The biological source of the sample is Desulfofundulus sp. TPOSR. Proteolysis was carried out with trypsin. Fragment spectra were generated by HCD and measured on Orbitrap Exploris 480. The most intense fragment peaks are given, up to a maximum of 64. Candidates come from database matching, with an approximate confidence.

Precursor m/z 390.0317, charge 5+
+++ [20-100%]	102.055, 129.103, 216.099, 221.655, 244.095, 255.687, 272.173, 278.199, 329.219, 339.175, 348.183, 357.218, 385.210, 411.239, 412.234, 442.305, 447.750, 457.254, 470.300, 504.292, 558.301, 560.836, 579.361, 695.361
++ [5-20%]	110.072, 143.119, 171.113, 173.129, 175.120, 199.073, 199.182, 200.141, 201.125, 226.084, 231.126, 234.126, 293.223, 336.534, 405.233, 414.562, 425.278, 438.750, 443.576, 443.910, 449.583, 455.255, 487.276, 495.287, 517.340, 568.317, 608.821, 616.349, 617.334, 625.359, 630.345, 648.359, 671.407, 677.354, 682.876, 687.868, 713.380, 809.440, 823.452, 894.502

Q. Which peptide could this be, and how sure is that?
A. IKDILNELLAKHTGQPR
Confidence: 99%

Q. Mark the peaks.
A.
immonium E 102.055
immonium H 110.072
y1 175.120
internal AK 200.141
internal NE-CO 216.099
internal NE-H2O 226.084
internal NE 244.095
y2 272.173
a3 329.219
y9 3+ 336.534
y6-H2O 2+ 339.175
y6 2+ 348.183
b3 357.218
b7-NH3 2+ 405.233
y7 2+ 412.234
y8-H2O 2+ 438.750
a4 442.305
y8 2+ 447.750
y12 3+ 455.255
y4 457.254
b4 470.300
y9-H2O 2+ 495.287
y9 2+ 504.292
y5 558.301
y10 2+ 560.836
y11-H2O 2+ 616.349
y11 2+ 625.359
y6-H2O 677.354
y6 695.361
b7-NH3 809.440
y7 823.452
y8 894.502